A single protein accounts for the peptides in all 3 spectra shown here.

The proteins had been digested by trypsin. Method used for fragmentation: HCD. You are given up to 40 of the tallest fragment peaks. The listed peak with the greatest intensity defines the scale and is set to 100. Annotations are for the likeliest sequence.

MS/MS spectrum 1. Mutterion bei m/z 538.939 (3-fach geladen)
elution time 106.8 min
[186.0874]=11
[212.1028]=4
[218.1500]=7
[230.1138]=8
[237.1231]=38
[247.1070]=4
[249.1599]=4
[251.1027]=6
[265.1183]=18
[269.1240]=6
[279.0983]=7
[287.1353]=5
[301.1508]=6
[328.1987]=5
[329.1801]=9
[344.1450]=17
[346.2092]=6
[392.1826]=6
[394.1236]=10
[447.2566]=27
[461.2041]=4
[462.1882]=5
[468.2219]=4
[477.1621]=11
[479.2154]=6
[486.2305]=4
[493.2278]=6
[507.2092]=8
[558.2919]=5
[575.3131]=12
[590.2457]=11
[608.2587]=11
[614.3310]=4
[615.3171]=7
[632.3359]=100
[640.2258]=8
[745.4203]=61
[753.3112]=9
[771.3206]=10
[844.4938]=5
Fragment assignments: y2 (218.1500); y3 (346.2092); y4 (447.2566); y5 (575.3131); y6 (632.3359); y7 (745.4203); y8 (844.4938); b2 (265.1183); b4 (493.2278); b5 (608.2587); b6 (771.3206); y3-H2O (328.1987); y3-NH3 (329.1801); y5-NH3 (558.2919); y6-H2O (614.3310); b2-H2O (247.1070); b5-H2O (590.2457); b6-H2O (753.3112); a2 (237.1231); int GQ (186.0874); int QT-H2O (212.1028); int QT (230.1138); int DY-CO (251.1027); int GQT-H2O (269.1240); int DY (279.0983); int GQT (287.1353); int TQA (301.1508); int LDD (344.1450); int YLD (392.1826); int DDY (394.1236); int YLDD (507.2092)
Likeliest peptide: TYLDDYVIGQTQAK
ID confidence: 99%

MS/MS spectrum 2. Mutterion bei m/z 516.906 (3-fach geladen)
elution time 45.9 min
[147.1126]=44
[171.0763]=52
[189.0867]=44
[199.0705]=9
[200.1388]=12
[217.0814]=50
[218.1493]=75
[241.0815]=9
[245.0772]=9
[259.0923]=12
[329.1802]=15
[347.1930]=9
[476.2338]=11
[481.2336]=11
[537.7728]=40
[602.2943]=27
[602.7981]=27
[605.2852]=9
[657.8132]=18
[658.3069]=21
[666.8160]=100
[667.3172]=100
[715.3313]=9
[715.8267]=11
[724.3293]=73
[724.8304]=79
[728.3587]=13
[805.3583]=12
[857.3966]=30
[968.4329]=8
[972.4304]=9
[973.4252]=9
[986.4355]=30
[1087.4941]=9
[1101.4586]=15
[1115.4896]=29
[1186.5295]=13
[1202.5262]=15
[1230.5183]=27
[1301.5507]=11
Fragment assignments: y1 (147.1126); y2 (218.1493); y3 (347.1930); y4 (476.2338); y7 (805.3583); y8++ (481.2336); y9++ (537.7728); y10++ (602.2943); y11++ (666.8160); y12++ (724.3293); b2 (217.0814); y2-H2O (200.1388); y3-H2O (329.1802); y11-H2O++ (657.8132); y11-NH3++ (658.3069); b2-H2O (199.0705); a2 (189.0867); int EE-H2O (241.0815); int DE (245.0772); int EE (259.0923); y10++ isotope (602.7981); y11++ isotope (667.3172); y12++ isotope (724.8304)
Likeliest peptide: TDEEIRAEEEEAK
ID confidence: 99%

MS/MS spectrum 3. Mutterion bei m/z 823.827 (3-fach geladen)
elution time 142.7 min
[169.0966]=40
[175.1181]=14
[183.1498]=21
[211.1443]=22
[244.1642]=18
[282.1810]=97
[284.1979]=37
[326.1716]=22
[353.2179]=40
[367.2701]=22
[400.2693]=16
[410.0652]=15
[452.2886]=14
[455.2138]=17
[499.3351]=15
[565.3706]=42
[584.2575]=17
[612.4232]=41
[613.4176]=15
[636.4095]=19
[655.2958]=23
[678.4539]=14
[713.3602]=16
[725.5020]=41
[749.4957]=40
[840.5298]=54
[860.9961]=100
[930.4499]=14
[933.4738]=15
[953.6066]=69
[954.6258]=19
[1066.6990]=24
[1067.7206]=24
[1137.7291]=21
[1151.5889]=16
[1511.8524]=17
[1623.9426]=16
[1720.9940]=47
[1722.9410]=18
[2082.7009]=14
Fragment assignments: y2 (244.1642); y3 (400.2693); y4 (499.3351); y5 (612.4232); y6 (725.5020); y7 (840.5298); y8 (953.6066); y9 (1066.6990); y10 (1137.7291); y14 (1623.9426); y15 (1720.9940); y15++ (860.9961); b2 (211.1443); b3 (282.1810); b6 (565.3706); b7 (678.4539); b8 (749.4957); a2 (183.1498); int PA (169.0966); int IAV (284.1979); int PLD (326.1716); int PAIA (353.2179); int PAIAV (452.2886); int PLDE (455.2138); int PLDEE (584.2575); int PLDEEA (655.2958)
Likeliest peptide: LPAIAVLAPLDEEALLDILVRPK
ID confidence: 98%

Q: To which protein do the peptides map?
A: ATP-dependent Clp protease ATP-binding subunit ClpX (clpX, Q6MH12, Bdellovibrio bacteriovorus).

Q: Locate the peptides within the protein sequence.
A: TYLDDYVIGQTQAK (69-82), LPAIAVLAPLDEEALLDILVRPK (307-329), TDEEIRAEEEEAK (414-426).

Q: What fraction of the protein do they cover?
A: 50 of 431 residues, which is 12%.